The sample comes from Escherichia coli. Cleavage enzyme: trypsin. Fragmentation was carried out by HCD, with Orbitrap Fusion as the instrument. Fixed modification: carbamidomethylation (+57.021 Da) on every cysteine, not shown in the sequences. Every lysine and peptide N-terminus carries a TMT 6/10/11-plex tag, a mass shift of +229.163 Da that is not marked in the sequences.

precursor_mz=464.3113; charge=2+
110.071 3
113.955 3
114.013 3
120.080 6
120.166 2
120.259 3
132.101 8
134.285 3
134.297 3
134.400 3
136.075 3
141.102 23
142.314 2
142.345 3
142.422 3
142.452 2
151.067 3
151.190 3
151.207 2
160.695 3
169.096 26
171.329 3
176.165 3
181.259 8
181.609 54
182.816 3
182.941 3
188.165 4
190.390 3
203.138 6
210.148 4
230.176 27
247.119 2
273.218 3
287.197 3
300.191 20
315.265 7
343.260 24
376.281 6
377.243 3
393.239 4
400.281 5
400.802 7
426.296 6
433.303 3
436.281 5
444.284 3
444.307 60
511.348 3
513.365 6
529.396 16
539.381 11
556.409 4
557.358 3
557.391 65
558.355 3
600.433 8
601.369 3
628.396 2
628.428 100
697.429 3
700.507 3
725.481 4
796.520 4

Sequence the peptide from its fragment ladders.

Precursor: m/z 464.3113; charge: 2+; neutral mass: 926.608 Da.

Series: y; read from: C-terminus; start: water plus a proton (19.018):
y1 132.101: +113.083 = L/I
y2 203.138: +71.037 = A
y3 300.191: +97.053 = P
MH+ minus the last y ion: 627.42 = a gap that this step does not resolve

b series (read from the N-terminus; start 1.007, a proton):
b1 343.260: +342.253 = L/I with the terminal +229.16
b2 444.307: +101.047 = T
b3 557.391: +113.084 = L/I
b4 628.428: +71.037 = A
b5 725.481: +97.053 = P
b6 796.520: +71.039 = A
Last b ion to MH+ minus water: 113.08 = L/I

Spectrum assigned to LTIAPAL (calc. 926.600 Da). The mass differences alone cannot distinguish L from I.

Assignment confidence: very high, 98%
Ion assignments: y1 (132.101), y2 (203.138), y3 (300.191), a1 (315.265), b1 (343.260), b2-H2O (426.296), b2 (444.307), a3 (529.396), b3-H2O (539.381), b3 (557.391), a4 (600.433), b4 (628.428), b5 (725.481), b6 (796.520)